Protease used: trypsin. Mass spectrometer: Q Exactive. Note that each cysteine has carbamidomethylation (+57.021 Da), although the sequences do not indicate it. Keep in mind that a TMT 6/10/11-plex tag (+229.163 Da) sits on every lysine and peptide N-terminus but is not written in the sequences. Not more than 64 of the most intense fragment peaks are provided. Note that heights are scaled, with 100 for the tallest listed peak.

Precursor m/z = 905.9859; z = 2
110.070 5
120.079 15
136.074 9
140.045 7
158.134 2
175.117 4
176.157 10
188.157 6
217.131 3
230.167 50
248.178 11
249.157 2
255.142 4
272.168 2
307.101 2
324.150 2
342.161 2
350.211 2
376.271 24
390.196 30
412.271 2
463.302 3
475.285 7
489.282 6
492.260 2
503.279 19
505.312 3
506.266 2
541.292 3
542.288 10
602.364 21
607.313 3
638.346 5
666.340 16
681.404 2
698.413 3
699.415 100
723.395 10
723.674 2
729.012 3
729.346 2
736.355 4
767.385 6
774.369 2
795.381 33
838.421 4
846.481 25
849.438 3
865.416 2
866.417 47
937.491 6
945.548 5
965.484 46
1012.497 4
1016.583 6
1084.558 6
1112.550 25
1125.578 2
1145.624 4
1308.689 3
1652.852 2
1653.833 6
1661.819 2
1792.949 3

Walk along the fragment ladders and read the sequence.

Precursor at m/z 905.9859 and 2+, hence neutral mass 1809.957 Da.

y series from the C-terminal end, starting value H2O + H+ (19.018):
y1 376.271: +357.253 = K(+229.16)
y2 505.312: +129.041 = E
y3 602.364: +97.052 = P
y4 699.415: +97.051 = P
y5 846.481: +147.066 = F
y6 945.548: +99.067 = V
y7 1016.583: +71.035 = A
y8 1145.624: +129.041 = E
y9 1308.689: +163.065 = Y
From the last y ion up to MH+: 502.28 = a gap that may be C(+57.02) + L/I, or S + W, after taking off the terminal +229.16 (this step gives no order)

Beginning at a proton (1.007), read the b ions from the N-terminus:
b1 390.196: +389.189 = C(+57.02) with the terminal +229.16
b2 503.279: +113.083 = L/I
b3 666.340: +163.061 = Y
b4 795.381: +129.041 = E
b5 866.417: +71.036 = A
b6 965.484: +99.067 = V
b7 1112.550: +147.066 = F

We match the spectrum to CLYEAVFPPEK, calculated mass 1809.974 Da. Note that the steps do not separate L from I.

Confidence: 99%
Explained peaks:
376.271: y1+
505.312: y2+
602.364: y3+
699.415: y4+
846.481: y5+
945.548: y6+
1016.583: y7+
1145.624: y8+
1308.689: y9+
390.196: b1+
503.279: b2+
666.340: b3+
795.381: b4+
866.417: b5+
965.484: b6+
1112.550: b7+
681.404: y4-H2O+
475.285: a2+
638.346: a3+
767.385: a4+
838.421: a5+
937.491: a6+
1084.558: a7+
324.150: internal PPE
120.079: imm. F
136.074: imm. Y
230.167: tag ion